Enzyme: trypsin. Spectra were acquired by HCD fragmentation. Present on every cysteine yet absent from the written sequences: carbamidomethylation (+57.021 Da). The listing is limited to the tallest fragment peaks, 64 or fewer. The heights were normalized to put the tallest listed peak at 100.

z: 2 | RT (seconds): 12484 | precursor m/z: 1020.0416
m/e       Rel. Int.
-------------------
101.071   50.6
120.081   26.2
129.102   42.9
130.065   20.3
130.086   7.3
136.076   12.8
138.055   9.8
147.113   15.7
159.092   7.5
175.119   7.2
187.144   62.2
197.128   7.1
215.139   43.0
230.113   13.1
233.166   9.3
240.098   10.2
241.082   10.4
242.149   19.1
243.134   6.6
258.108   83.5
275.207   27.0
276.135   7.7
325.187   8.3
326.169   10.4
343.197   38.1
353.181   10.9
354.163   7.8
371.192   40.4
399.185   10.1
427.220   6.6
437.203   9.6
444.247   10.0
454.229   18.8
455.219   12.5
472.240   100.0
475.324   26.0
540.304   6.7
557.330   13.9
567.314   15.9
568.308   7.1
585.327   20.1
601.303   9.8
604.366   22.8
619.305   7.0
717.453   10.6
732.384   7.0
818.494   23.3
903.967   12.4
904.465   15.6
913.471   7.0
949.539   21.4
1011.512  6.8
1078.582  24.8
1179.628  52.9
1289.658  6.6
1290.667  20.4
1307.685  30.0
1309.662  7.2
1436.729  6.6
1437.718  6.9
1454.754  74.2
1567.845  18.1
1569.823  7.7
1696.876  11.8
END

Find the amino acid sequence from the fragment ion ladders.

Precursor m/z = 1020.0416, charge = 2+, neutral mass = 2038.069 Da.

We read the y series from the C-terminus, starting from water plus a proton (19.018):
y1 147.113: +128.095 = K
y2 275.207: +128.094 = K
y4 475.324: +200.117 = possibly L/I + S, or T + V
y5 604.366: +129.042 = E
y6 717.453: +113.087 = L/I
y7 818.494: +101.041 = T
y8 949.539: +131.045 = M
y9 1078.582: +129.043 = E
y10 1179.628: +101.046 = T
y11 1307.685: +128.057 = Q
y12 1454.754: +147.069 = F
y13 1567.845: +113.091 = L/I
y14 1696.876: +129.031 = E
Delta (MH+ - last y): 342.20 = possibly R + W

We read the b series from the N-terminus, starting from a proton (1.007):
b2 215.139: +214.132 = possibly L/I + T
b3 343.197: +128.058 = Q
b4 472.240: +129.043 = E
b5 585.327: +113.087 = L/I

Reading, N- to C-terminus: [gap 214.132]QELFQTEMTLE[gap 200.117]KK (unresolved stretches are given as masses). L = Leu or Ile.

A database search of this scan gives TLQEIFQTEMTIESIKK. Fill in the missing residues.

TL accounts for the 214.132 gap (calc. 214.132).
SI accounts for the 200.117 gap (calc. 200.116).
The whole peptide comes to 2038.066 Da, against 2038.069 measured.

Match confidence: 0.99
Fragment ions: 101.071 is immonium Q | 120.081 is immonium F | 129.102 is y1-H2O | 130.086 is y1-NH3 | 147.113 is y1 | 187.144 is a2 | 197.128 is b2-H2O | 215.139 is b2 | 230.113 is internal QT | 240.098 is internal QE-H2O | 242.149 is internal LQ | 243.134 is internal EI | 258.108 is internal QE | 275.207 is y2 | 276.135 is internal FQ | 325.187 is b3-H2O | 326.169 is b3-NH3 | 343.197 is b3 | 353.181 is internal LQE-H2O | 371.192 is internal LQE | 444.247 is a4 | 454.229 is b4-H2O | 472.240 is b4 | 475.324 is y4 | 557.330 is a5 | 567.314 is b5-H2O | 585.327 is b5 | 604.366 is y5 | 717.453 is y6 | 818.494 is y7 | 903.967 is y15-H2O++ | 904.465 is y15-NH3++ | 949.539 is y8 | 1078.582 is y9 | 1179.628 is y10 | 1290.667 is y11-NH3 | 1307.685 is y11 | 1437.718 is y12-NH3 | 1454.754 is y12 | 1567.845 is y13 | 1696.876 is y14